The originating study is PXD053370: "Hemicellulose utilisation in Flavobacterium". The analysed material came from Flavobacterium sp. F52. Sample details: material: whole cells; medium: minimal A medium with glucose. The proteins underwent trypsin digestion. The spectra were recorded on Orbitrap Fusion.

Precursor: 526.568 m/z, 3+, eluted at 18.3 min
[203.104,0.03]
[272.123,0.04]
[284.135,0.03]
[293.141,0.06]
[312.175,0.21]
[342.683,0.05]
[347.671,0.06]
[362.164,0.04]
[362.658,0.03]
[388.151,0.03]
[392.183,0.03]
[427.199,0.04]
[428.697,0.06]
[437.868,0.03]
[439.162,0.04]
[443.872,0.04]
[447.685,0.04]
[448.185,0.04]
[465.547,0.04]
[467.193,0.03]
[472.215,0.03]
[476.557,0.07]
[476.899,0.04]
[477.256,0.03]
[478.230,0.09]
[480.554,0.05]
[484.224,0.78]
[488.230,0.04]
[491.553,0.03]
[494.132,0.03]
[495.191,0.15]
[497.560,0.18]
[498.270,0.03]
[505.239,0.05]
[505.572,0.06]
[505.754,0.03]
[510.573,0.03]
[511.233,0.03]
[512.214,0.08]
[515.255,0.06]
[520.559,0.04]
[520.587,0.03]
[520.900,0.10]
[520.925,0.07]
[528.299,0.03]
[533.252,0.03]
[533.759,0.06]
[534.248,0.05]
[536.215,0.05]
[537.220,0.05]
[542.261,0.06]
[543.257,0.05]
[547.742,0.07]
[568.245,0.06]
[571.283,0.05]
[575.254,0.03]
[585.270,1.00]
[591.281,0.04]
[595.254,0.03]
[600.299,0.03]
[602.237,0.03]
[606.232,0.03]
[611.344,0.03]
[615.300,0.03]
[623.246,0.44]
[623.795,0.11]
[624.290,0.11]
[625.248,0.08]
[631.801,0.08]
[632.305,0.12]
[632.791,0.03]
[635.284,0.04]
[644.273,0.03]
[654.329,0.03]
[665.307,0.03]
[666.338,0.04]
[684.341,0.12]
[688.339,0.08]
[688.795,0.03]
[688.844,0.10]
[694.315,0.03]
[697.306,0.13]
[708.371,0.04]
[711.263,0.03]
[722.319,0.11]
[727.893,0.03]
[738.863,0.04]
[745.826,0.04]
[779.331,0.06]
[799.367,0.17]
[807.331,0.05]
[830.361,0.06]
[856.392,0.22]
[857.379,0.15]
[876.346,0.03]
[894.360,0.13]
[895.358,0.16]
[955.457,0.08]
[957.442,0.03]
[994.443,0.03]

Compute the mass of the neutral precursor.
Evaluating 3 × (m/z − 1.00728) gives 1576.682 Da.

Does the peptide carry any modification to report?
The answer is yes: oxidation on M3.

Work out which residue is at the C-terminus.
It is arginine (R).

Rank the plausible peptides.
SPM(+15.99)YQVGDVTGDHR
Certainty: very high

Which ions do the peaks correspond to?
312.175 y2; 427.199 y3; 484.224 y4; 585.270 y5; 293.141 y5++; 684.341 y6; 799.367 y7; 856.392 y8; 428.697 y8++; 955.457 y9; 478.230 y9++; 542.261 y10++; 623.795 y11++; 697.306 y12++; 745.826 y13++; 497.560 y13+++; 495.191 b4; 623.246 b5; 722.319 b6; 779.331 b7; 894.360 b8; 467.193 y4-NH3; 568.245 y5-NH3; 284.135 y5-H2O++; 666.338 y6-H2O; 533.252 y10-H2O++; 665.307 y12-CH4SO++; 688.795 y12-NH3++; 606.232 b5-NH3; 830.361 b8-CH4SO; 876.346 b8-H2O; 595.254 a5; 694.315 a6; 505.239 p-CH4SO+++; 520.559 p-H2O+++; 520.900 p-NH3+++; 272.123 internal VGD; 439.162 internal M(+15.99)YQ; 536.215 internal PM(+15.99)YQ; 635.284 internal PM(+15.99)YQV; 505.572 p-CH4SO+++ 13C